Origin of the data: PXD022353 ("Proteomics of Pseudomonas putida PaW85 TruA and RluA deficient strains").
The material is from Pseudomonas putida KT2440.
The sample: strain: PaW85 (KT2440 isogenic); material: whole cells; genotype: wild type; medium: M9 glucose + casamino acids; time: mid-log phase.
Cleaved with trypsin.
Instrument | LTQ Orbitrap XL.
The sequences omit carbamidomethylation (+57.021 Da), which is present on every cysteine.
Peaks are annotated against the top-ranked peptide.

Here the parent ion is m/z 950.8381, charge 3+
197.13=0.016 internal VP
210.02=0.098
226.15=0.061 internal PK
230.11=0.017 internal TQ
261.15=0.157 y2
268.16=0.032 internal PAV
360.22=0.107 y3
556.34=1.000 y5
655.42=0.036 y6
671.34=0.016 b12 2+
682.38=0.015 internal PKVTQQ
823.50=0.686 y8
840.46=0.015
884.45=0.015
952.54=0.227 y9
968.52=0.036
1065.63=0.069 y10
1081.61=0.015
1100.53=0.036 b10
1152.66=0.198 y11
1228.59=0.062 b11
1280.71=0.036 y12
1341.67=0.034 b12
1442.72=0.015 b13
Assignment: EMPKVTQQSAQLTQQSLEPAVPVVNK, 99%
Chemical formula: C123H208N34O41S
Calculated monoisotopic mass: 2849.4957 Da
Precursor error: -1.1 ppm
Share of listed intensity explained: 94%
Backbone bonds with an ion: 13 of 25
Protein: DUF2059 domain-containing protein (PP_1756, Q88M19)
Position in protein: 127-152
Taxon: Pseudomonas putida
Measured neutral mass: 2849.492 Da